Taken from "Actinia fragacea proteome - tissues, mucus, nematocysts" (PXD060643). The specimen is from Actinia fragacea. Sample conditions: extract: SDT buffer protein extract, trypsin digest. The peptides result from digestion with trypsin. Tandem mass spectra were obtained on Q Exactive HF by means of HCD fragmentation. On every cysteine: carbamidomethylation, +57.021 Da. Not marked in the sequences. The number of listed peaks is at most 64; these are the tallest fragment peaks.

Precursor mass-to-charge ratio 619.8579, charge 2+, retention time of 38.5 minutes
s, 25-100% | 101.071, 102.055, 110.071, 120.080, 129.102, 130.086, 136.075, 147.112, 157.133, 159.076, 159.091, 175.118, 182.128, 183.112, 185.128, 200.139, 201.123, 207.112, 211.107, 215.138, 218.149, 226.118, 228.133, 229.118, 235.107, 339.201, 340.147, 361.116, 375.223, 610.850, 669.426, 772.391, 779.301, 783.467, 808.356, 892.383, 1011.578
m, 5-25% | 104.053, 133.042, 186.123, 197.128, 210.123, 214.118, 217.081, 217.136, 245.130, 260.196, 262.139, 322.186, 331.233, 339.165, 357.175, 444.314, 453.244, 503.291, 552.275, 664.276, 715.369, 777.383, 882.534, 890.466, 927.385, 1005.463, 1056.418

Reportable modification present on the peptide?
No, nothing to report.

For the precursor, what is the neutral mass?
Result 1237.701 Da; calc: (m/z − 1.00728) × 2.

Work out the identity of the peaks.
147.112,y1
218.149,y2
331.233,y3
444.314,y4
669.426,y6
783.467,y7
882.534,y8
1011.578,y9
228.133,b2
357.175,b3
129.102,y1-H2O
130.086,y1-NH3
201.123,y2-NH3
210.123,b2-H2O
211.107,b2-NH3
339.165,b3-H2O
340.147,b3-NH3
552.275,b5-H2O
777.383,b7-H2O
890.466,b8-H2O
101.071,a1
200.139,a2
610.850,p-H2O²⁺
339.201,int PQL
453.244,int NPQL
102.055,imm E

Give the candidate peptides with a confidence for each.
QVEVNPQLLAK - 0.99

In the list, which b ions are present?
b2 and b3.

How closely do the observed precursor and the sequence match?
Calc. m/z 619.8588, error -1.4 ppm.

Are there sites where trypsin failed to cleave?
Zero missed sites.